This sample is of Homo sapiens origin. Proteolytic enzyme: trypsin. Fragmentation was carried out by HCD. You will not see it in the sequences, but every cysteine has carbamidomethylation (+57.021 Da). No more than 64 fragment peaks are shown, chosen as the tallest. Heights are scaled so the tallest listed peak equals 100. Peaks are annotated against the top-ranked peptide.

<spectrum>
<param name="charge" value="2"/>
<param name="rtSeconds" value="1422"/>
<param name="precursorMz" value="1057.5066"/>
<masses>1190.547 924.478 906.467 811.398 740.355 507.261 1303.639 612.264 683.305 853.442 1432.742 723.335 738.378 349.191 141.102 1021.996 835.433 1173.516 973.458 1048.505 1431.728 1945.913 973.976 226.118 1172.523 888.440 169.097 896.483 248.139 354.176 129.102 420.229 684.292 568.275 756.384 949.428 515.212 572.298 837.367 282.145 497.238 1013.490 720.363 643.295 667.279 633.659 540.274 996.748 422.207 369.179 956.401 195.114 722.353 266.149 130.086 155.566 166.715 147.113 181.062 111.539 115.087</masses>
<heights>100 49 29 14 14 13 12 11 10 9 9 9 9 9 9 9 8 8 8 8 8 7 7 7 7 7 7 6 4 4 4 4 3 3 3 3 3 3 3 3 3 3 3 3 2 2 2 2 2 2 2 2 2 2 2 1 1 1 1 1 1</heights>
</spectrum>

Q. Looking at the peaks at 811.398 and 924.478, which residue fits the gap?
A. With a residue mass of 113.084, leucine or isoleucine (L/I) matches the gap of 113.080.

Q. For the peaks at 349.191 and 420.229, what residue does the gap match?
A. It works out to 71.038, which fits alanine (A) (residue mass 71.037).

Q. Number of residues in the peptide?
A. Residues: 20.

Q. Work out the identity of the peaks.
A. 147.113 (y1 +K), 349.191 (y3 +MA), 420.229 (y4 +A), 507.261 (y5 +S), 723.335 (y7 +SE), 837.367 (y8 +N), 1190.547 (y11 +PQQ), 1303.639 (y12 +I), 1431.728 (y13 +K), 1945.913 (y18), 973.458 (y18++), 1021.996 (y19++ +P), 169.097 (b2 +AP), 266.149 (b3 +P), 568.275 (b6 +SSQ), 683.305 (b7 +D), 811.398 (b8 +K), 924.478 (b9 +I), 129.102 (y1-H2O), 130.086 (y1-NH3), 1172.523 (y11-H2O), 1173.516 (y11-NH3), 1013.490 (y19-NH3++), 248.139 (b3-H2O), 422.207 (b5-H2O), 906.467 (b9-H2O), 141.102 (a2), 540.274 (a6), 896.483 (a9), 1048.505 (precursor-H2O++), 195.114 (internal-PP), 226.118 (internal-PQ), 282.145 (internal-PPS), 354.176 (internal-PQQ), 369.179 (internal-PPSS), 497.238 (internal-PPSSQ), 515.212 (internal-PSSQD), 612.264 (internal-PPSSQD), 684.292 (internal-PQQNSE), 1432.742 (y13 iso1)

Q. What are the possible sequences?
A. APPSSQDKIPQQNSESAMAK
Confidence: 0.99

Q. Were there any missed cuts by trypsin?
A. It contains 1, located after K8.

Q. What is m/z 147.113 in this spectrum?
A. The peak at m/z 147.113 is the ion y1, which here means the last residue (K), charge 1+.